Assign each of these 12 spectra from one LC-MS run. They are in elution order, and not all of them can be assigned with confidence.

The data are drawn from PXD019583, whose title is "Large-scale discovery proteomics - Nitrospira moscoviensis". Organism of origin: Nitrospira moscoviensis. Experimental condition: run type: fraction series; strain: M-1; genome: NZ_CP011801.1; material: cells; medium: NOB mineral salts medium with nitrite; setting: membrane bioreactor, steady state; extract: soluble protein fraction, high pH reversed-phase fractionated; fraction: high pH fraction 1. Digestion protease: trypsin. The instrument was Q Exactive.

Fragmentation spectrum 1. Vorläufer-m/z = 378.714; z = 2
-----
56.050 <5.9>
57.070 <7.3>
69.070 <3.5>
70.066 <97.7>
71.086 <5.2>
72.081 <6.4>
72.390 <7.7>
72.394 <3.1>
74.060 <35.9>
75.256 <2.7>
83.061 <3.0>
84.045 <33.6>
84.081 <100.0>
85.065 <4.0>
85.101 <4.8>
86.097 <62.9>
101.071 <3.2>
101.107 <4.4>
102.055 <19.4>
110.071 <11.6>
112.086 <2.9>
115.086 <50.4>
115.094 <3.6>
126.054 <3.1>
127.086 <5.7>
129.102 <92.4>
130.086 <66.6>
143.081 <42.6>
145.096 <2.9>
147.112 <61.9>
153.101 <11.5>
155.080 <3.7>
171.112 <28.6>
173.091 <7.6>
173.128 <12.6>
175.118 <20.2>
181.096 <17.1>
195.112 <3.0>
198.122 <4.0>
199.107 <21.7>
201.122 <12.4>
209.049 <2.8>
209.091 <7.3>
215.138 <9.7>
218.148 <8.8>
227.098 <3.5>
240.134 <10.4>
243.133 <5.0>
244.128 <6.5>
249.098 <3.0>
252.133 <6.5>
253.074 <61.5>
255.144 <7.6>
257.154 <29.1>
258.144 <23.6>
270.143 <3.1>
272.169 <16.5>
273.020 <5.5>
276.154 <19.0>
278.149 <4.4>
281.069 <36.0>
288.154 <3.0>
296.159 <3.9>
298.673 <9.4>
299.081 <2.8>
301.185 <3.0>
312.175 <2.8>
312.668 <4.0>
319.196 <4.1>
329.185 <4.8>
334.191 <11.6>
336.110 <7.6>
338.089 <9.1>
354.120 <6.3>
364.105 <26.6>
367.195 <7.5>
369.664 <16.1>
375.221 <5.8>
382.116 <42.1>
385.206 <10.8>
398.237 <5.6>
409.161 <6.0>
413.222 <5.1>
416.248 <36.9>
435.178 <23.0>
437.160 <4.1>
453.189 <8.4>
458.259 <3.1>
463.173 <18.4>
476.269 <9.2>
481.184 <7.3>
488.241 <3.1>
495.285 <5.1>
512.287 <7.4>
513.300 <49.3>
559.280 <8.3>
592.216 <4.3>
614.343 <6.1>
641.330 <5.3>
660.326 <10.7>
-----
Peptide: AATPPTAK, strong, 95%
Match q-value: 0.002
Organism: Nitrospira moscoviensis
Order not fixed by the main ion series: none
What each peak is: 70.066 (P immonium), 74.060 (T immonium), 84.081 (K-NH3 immonium), 101.107 (K immonium), 115.086 (a2), 129.102 (y1-H2O), 130.086 (y1-NH3), 143.081 (b2), 147.112 (y1), 201.122 (y2-NH3), 218.148 (y2), 244.128 (b3), 252.133 (internal-ATP-H2O), 257.154 (y5^2), 270.143 (internal-ATP), 278.149 (internal-TPP-H2O), 296.159 (internal-TPP), 298.673 (y6-H2O^2), 301.185 (y3-H2O), 319.196 (y3), 334.191 (y7-H2O^2), 367.195 (internal-ATPP), 398.237 (y4-H2O), 416.248 (y4), 495.285 (y5-H2O), 513.300 (y5), 614.343 (y6)

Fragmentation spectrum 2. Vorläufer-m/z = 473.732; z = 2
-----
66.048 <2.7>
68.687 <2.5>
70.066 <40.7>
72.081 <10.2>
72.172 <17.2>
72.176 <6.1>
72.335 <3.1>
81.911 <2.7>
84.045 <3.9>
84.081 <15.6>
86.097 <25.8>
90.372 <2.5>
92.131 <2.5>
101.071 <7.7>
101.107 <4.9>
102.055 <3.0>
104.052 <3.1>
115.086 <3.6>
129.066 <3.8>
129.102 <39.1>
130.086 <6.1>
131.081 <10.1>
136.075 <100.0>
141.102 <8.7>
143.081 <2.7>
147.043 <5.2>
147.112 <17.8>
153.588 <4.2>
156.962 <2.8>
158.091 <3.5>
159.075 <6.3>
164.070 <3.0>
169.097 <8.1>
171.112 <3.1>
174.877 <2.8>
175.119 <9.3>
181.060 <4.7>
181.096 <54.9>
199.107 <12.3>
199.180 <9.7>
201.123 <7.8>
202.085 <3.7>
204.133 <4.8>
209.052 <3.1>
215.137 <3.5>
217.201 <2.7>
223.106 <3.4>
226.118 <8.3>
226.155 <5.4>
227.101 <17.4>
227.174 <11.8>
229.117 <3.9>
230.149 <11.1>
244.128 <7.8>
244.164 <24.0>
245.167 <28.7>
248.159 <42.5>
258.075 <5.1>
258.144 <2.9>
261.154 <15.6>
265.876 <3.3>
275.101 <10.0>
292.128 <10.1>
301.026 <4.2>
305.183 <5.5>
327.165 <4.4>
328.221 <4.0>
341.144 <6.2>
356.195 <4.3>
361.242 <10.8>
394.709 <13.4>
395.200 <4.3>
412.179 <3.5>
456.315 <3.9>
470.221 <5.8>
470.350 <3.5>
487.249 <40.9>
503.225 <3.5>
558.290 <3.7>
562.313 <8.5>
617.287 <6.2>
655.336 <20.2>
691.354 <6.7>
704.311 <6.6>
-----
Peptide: YQPAPENK, moderate, 75%; else anything else, very weak, 25%
What each peak is: 70.066 (P immonium), 84.045 (E-H2O immonium), 84.081 (K-NH3 immonium), 101.071 (Q immonium), 101.107 (K immonium), 102.055 (E immonium), 129.102 (y1-H2O), 130.086 (y1-NH3), 136.075 (Y immonium), 147.112 (y1), 244.128 (y4^2), 261.154 (y2), 275.101 (b2-NH3), 292.128 (b2), 341.144 (internal-PEN), 412.179 (internal-APEN), 470.221 (y4-NH3), 487.249 (y4), 558.290 (y5), 655.336 (y6)

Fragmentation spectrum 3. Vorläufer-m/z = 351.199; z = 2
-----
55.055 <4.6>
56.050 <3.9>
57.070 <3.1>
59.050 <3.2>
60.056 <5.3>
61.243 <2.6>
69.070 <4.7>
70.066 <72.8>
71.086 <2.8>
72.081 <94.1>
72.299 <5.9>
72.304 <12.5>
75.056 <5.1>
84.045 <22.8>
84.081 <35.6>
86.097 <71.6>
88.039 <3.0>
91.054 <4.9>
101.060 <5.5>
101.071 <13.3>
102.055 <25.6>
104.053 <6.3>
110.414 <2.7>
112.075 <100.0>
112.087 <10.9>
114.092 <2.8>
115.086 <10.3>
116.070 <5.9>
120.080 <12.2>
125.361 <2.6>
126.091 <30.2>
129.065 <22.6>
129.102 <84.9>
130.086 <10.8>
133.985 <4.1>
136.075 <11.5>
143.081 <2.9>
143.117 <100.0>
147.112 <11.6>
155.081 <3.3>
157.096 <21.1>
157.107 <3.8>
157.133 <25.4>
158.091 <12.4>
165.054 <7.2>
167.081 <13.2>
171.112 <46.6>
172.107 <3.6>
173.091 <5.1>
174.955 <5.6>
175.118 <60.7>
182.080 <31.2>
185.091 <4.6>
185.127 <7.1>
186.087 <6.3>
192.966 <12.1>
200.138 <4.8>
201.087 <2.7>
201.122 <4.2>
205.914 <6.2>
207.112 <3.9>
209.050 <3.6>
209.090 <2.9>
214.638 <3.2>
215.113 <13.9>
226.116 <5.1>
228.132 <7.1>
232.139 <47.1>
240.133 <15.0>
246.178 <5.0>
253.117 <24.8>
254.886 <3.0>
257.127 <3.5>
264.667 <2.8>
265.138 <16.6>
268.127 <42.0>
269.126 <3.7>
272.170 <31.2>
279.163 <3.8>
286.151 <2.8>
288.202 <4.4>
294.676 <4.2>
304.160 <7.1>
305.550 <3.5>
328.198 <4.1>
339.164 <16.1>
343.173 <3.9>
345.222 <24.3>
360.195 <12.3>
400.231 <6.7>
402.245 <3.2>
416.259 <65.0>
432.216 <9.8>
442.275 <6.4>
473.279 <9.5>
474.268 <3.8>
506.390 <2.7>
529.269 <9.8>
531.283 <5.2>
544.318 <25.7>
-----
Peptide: no confident match

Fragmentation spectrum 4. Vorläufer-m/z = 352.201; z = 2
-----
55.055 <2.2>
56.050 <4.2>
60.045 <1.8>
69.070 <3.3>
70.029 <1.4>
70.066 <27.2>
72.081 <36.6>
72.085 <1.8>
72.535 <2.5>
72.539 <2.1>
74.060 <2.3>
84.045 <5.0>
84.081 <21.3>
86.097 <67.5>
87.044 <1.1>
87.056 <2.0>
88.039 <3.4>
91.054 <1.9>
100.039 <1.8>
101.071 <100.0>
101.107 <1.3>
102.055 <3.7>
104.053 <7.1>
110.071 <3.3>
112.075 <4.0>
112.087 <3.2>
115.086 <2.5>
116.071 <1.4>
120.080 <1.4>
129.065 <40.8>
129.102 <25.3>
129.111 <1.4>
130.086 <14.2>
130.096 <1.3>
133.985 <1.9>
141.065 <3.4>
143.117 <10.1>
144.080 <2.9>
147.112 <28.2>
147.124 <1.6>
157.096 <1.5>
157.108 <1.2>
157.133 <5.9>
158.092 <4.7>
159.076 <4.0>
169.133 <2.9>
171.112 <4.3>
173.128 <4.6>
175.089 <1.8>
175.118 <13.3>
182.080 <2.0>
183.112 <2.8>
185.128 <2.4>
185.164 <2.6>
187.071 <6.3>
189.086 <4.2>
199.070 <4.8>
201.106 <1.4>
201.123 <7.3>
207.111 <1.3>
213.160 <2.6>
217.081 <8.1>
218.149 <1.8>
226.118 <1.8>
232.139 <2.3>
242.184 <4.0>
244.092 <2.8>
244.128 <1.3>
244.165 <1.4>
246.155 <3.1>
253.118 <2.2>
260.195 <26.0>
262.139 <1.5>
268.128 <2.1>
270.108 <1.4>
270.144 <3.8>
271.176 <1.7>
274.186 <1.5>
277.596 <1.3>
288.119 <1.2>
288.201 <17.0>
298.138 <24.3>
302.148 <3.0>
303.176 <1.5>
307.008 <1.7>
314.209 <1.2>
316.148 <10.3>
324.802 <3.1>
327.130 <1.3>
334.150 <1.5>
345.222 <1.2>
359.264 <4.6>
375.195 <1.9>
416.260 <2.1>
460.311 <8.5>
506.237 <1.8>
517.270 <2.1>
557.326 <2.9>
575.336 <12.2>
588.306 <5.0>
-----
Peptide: GADTVLK, moderate, 75%; else anything else, very weak, 25%
What each peak is: 72.081 (V immonium), 74.060 (T immonium), 84.081 (K-NH3 immonium), 86.097 (L/I immonium), 88.039 (D immonium), 101.071 (a2), 101.107 (K immonium), 129.065 (b2), 129.102 (y1-H2O), 130.086 (y1-NH3), 147.112 (y1), 159.076 (internal-AD-CO), 173.128 (internal-TV-CO), 183.112 (internal-TV-H2O), 185.164 (internal-VL-CO), 187.071 (internal-AD), 189.086 (internal-DT-CO), 199.070 (internal-DT-H2O), 201.123 (internal-TV), 213.160 (internal-VL), 217.081 (internal-DT), 242.184 (y2-H2O), 244.092 (b3), 260.195 (y2), 270.108 (internal-ADT-H2O), 288.119 (internal-ADT), 298.138 (internal-DTV-H2O), 314.209 (internal-TVL), 316.148 (internal-DTV), 327.130 (b4-H2O), 359.264 (y3), 460.311 (y4), 557.326 (y5-H2O), 575.336 (y5)

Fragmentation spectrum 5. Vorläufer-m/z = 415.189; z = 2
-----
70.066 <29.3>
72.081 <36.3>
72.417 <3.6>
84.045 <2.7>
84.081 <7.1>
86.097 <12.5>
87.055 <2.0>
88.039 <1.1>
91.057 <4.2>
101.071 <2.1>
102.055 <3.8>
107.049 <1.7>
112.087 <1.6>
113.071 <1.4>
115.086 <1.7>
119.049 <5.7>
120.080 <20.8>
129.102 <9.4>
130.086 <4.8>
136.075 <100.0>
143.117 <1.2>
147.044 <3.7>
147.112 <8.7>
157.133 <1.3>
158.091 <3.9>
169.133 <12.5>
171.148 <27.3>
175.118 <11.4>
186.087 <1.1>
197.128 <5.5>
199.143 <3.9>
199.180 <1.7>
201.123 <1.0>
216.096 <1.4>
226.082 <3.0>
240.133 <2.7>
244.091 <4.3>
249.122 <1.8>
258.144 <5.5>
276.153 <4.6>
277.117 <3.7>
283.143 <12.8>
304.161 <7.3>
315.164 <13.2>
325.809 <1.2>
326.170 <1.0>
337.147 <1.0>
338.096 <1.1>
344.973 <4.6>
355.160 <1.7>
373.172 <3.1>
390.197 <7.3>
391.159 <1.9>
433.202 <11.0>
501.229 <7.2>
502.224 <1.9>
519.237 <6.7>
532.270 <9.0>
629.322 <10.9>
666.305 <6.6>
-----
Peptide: not identified

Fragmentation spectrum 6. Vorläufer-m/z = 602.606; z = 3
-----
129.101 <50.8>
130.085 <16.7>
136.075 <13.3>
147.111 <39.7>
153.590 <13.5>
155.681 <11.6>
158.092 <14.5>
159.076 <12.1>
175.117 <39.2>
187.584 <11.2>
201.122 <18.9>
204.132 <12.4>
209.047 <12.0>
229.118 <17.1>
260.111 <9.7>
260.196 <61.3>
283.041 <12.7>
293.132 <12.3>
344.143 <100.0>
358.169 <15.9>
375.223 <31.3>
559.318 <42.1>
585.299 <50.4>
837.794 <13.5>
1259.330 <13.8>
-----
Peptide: not identified

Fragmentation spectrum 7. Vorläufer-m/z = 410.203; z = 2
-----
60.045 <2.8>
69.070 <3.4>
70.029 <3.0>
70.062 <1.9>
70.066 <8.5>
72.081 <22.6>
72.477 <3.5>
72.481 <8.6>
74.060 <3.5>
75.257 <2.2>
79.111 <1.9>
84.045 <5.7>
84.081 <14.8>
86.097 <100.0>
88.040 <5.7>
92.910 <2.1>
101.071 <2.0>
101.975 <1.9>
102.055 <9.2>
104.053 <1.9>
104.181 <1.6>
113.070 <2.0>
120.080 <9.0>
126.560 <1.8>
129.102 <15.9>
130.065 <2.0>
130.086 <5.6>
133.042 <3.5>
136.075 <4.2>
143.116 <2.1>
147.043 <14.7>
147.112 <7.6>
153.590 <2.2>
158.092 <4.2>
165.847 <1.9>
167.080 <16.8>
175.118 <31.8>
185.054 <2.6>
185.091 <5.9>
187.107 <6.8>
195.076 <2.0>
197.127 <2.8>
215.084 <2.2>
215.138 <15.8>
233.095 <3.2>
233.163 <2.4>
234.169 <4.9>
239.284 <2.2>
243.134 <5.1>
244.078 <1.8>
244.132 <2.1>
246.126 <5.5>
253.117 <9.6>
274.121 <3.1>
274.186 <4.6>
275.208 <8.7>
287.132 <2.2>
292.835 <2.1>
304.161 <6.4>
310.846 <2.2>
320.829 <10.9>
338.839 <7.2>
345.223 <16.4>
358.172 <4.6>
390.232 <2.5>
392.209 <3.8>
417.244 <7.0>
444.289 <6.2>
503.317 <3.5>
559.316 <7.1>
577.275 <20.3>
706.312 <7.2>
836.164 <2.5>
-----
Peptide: EMDVAVR, strong, 85%; else anything else, very weak, 15%
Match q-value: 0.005
Organism: Nitrospira moscoviensis
Order not fixed by the main ion series: E1-M2
What each peak is: 72.081 (V immonium), 84.045 (E-H2O immonium), 88.040 (D immonium), 102.055 (a1), 104.053 (M immonium), 158.092 (y1-NH3), 175.118 (y1), 233.095 (a2), 274.186 (y2), 345.223 (y3), 444.289 (y4), 559.316 (y5)

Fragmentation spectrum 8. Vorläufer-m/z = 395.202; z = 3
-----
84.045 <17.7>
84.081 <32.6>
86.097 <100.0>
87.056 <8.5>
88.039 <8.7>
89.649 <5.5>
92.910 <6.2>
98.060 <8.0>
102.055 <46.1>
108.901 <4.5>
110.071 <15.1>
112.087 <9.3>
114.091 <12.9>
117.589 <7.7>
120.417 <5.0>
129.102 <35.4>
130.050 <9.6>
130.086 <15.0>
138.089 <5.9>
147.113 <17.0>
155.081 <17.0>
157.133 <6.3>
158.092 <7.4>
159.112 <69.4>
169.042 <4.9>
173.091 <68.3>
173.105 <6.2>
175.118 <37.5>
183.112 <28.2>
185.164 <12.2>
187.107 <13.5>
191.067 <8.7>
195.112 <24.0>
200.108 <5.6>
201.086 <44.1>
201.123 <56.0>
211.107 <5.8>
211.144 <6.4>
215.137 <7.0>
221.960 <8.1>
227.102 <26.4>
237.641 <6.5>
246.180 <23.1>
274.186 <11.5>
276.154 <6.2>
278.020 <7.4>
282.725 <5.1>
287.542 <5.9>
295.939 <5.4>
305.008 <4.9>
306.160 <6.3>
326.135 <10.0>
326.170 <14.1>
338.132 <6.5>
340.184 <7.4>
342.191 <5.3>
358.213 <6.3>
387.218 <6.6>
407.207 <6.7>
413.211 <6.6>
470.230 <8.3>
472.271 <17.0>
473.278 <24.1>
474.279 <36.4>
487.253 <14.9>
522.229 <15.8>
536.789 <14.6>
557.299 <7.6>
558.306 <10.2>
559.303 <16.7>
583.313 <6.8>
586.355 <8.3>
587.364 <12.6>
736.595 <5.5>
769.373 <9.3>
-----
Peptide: SVEVDALGHEK, strong, 95%
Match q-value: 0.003
Organism: Nitrospira moscoviensis
Order not fixed by the main ion series: S1-V2, E3-V4, D5-A6
What each peak is: 84.045 (E-H2O immonium), 84.081 (K-NH3 immonium), 86.097 (L/I immonium), 88.039 (D immonium), 102.055 (E immonium), 110.071 (H immonium), 129.102 (y1-H2O), 130.086 (y1-NH3), 147.113 (y1), 159.112 (a2), 187.107 (b2), 227.102 (y4-NH3^2), 276.154 (y2), 413.211 (y3), 470.230 (y4), 583.313 (y5), 769.373 (y7)

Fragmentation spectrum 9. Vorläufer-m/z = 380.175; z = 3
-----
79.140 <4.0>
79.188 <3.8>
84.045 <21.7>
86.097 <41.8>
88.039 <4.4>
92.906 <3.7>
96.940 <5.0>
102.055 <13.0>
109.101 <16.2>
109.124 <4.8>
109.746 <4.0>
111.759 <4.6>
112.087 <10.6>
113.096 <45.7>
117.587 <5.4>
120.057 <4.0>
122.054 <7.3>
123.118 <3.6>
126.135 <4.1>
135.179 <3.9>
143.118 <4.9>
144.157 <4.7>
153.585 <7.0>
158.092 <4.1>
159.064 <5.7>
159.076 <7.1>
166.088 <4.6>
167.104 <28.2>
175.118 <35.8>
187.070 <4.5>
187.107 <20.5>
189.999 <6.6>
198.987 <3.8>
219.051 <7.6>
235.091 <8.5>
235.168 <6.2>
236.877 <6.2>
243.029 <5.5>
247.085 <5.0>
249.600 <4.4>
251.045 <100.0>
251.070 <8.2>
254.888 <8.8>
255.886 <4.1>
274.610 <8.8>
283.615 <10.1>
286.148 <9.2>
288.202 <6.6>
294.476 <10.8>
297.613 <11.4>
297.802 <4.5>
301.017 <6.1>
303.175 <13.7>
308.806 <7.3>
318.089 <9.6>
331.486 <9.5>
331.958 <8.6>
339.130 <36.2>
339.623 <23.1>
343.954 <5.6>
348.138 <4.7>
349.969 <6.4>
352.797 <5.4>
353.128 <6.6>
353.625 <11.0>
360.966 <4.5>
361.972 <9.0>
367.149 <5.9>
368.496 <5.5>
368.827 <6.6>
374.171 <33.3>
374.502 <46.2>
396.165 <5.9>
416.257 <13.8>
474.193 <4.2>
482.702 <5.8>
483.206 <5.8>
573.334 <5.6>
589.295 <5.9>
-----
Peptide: unassigned

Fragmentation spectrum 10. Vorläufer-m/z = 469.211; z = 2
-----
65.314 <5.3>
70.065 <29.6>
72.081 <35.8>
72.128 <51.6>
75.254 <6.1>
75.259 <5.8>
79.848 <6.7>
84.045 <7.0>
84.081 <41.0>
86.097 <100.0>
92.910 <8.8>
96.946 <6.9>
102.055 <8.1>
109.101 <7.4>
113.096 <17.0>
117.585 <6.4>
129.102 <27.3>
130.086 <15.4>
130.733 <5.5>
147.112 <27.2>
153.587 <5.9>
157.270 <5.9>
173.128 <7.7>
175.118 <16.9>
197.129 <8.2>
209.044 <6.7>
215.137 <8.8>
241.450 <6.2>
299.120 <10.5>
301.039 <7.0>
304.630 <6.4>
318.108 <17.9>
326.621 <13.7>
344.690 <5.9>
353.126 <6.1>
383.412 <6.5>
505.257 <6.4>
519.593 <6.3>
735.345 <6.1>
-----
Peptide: unknown

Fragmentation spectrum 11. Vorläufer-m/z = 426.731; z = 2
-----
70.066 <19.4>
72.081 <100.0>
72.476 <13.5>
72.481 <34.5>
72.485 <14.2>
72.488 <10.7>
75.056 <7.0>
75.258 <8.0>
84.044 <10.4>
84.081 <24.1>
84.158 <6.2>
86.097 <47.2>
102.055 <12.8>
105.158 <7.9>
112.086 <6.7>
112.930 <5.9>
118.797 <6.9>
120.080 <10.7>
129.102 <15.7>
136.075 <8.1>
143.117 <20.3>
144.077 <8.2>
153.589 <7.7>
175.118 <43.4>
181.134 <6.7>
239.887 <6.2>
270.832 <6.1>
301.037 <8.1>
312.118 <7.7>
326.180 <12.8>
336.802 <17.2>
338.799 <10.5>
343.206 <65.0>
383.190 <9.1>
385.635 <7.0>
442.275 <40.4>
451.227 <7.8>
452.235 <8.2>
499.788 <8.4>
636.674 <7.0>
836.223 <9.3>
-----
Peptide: no peptide assigned

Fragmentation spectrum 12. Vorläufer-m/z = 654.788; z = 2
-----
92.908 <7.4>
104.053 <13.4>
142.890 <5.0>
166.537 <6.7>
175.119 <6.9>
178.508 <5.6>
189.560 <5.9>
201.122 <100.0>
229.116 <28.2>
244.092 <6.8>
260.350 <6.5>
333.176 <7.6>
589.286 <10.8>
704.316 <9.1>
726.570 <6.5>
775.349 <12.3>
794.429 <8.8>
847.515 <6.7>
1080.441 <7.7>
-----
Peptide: DISSMADGAQDAK, strong, 90%
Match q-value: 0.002
Organism: Nitrospira moscoviensis
Order not fixed by the main ion series: D1-I2, S3-M5, G8-Q10, D11-K13
What each peak is: 104.053 (M immonium), 201.122 (a2), 229.116 (b2), 244.092 (internal-QD), 333.176 (y3), 589.286 (y6), 704.316 (y7), 775.349 (y8), 1080.441 (y11)